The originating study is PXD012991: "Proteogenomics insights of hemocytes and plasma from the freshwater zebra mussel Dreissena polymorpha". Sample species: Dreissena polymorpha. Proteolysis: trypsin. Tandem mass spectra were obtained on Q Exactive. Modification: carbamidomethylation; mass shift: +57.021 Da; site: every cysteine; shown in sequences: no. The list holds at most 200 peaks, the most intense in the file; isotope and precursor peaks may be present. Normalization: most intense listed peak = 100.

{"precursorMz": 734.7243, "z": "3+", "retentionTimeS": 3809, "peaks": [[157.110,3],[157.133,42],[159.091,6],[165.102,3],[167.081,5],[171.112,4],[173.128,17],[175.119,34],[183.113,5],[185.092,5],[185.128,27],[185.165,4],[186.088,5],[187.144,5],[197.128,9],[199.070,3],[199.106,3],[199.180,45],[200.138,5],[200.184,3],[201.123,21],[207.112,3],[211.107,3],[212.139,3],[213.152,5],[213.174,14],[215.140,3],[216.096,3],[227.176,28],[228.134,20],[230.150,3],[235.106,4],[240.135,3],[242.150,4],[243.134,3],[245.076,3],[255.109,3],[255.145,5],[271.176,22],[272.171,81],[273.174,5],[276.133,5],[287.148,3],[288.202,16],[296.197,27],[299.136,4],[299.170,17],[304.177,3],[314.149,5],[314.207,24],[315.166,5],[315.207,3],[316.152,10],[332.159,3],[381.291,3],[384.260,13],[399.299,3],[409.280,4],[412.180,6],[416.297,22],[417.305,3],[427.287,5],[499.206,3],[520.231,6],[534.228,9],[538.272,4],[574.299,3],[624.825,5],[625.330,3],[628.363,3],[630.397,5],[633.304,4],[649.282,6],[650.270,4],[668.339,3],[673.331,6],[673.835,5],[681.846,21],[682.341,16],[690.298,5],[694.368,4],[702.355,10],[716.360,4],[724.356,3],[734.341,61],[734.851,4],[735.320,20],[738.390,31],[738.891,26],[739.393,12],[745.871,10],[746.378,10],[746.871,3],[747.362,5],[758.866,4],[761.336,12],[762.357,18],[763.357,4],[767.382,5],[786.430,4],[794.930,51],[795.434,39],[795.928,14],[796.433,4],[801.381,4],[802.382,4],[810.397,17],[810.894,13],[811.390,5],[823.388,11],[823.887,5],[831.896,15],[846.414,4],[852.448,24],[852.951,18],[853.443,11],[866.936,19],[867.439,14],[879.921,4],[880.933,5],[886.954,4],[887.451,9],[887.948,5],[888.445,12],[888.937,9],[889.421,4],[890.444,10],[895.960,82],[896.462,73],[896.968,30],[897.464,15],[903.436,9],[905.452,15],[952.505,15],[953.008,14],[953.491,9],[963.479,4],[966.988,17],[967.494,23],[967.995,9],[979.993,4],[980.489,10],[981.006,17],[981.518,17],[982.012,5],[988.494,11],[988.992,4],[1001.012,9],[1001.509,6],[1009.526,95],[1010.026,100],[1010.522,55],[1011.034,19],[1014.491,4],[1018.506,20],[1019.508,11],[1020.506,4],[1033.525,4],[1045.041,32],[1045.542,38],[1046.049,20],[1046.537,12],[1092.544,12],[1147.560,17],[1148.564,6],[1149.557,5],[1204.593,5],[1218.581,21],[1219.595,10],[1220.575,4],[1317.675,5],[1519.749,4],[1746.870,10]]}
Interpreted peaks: 175.12 is y1+ +R, 520.23 is y5+, 649.28 is y6+ +E, 762.36 is y7+ +L, 890.44 is y8+ +K, 1018.51 is y10+ +GA, 1147.56 is y11+ +E, 1218.58 is y12+ +A, 767.38 is y15++ +SGK(+43.01), 831.90 is y16++ +E, 888.45 is y17++ +I, 988.49 is y19++ +SL, 1045.04 is y20++ +L, 227.18 is b2+ +IL, 314.21 is b3+ +S, 427.29 is b4+ +L, 157.11 is y1-H2O+, 758.87 is y15-NH3++, 823.39 is y16-NH3++, 879.92 is y17-NH3++, 979.99 is y19-NH3++, 296.20 is b3-H2O+, 409.28 is b4-H2O+, 199.18 is a2+, 399.30 is a4+, 186.09 is int(GGA), 200.18 is a2+ M+1, 763.36 is y7+ M+1, 823.89 is y16-NH3++ M+1, 988.99 is y19++ M+1, 1019.51 is y10+ M+1, 1020.51 is y10+ M+2, 1045.54 is y20++ M+1, 1046.05 is y20++ M+2, 1148.56 is y11+ M+1
Proposed sequence: ILSLIESGK(+43.01)AEGAKLECGGAR
Chance of being right: 35%
Other candidates: something else (prob. 65%)
Measured neutral mass: 2201.151 Da